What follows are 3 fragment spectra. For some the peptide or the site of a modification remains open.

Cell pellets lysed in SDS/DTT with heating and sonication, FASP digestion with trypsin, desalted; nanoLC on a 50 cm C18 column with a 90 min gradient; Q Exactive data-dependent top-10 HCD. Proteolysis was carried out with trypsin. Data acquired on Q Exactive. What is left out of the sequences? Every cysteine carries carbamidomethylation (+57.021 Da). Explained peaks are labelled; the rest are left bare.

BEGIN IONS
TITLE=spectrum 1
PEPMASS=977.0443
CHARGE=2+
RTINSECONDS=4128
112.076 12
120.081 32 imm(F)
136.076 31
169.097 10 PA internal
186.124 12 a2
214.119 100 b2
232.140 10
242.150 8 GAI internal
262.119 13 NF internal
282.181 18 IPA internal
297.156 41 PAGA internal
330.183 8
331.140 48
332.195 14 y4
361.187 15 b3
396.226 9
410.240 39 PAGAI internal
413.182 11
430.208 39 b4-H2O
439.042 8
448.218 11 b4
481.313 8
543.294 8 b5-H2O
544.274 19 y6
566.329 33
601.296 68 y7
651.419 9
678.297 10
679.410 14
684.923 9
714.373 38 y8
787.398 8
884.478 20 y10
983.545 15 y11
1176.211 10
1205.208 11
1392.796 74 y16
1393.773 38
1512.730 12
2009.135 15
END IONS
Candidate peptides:
1. VNFSIPAGAIVGIIGPN(deam)GAGK | secure

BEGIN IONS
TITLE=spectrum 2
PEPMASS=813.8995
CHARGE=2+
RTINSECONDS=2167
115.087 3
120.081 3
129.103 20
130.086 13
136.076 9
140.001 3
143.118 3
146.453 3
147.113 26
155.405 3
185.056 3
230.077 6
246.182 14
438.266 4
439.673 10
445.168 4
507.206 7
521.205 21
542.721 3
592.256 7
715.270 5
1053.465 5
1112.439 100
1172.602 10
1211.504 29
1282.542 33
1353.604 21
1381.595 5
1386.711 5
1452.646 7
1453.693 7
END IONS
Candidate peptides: none found

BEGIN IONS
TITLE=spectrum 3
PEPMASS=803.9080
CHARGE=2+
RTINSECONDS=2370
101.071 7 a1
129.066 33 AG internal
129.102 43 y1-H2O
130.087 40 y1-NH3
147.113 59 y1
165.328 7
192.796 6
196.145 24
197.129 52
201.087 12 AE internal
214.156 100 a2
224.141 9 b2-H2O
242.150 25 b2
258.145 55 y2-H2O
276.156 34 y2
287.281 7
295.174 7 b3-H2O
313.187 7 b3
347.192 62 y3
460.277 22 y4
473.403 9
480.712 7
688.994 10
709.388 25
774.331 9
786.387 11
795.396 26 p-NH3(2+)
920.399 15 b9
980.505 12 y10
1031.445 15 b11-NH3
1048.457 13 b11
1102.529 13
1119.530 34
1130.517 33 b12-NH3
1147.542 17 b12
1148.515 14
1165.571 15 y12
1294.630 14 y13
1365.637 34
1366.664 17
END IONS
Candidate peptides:
1. QIAENAGVDGAVIAEK plus a sodium ion in place of a proton (+21.982 Da), site not determined | probable